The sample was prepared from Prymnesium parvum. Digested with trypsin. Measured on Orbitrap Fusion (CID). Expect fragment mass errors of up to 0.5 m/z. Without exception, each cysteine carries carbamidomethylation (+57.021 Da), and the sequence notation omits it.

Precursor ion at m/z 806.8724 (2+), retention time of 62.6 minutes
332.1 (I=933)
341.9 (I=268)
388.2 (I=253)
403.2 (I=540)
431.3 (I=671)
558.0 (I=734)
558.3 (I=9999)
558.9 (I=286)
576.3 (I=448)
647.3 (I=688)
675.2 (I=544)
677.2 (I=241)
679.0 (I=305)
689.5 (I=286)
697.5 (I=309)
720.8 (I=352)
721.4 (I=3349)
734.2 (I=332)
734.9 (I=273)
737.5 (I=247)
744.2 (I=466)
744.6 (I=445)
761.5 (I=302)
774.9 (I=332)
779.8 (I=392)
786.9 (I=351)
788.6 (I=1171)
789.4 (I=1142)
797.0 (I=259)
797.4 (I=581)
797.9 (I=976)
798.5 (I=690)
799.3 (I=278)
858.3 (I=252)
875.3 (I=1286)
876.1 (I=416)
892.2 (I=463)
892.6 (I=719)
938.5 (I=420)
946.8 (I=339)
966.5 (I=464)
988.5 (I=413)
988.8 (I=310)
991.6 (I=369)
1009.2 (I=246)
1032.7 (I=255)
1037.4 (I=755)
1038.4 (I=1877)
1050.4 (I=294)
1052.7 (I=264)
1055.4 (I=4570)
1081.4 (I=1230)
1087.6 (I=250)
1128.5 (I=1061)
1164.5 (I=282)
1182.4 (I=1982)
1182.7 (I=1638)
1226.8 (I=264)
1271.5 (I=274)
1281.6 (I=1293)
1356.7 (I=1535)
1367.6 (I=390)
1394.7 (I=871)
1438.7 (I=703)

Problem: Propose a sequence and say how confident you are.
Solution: AM[+15.9949]IVTDNMYPNTAR [99%]

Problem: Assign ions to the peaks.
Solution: 558.3 y5, 721.4 y6, 966.5 y8, 1081.4 y9, 1182.4 y10, 1281.6 y11, 1394.7 y12, 332.1 b3, 431.3 b4, 647.3 b6, 761.5 b7, 1055.4 b9, 1367.6 b12, 1438.7 b13, 1164.5 y10-H2O, 875.3 b8-NH3, 1038.4 b9-NH3, 403.2 a4, 797.9 prec-H2O++

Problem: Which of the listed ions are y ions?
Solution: y5, y6, y8, y9, y10, y11 and y12.

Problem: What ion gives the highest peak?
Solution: m/z: 558.3 | Ion: y5 | Description: the last 5 residues (PNTAR), charge 1+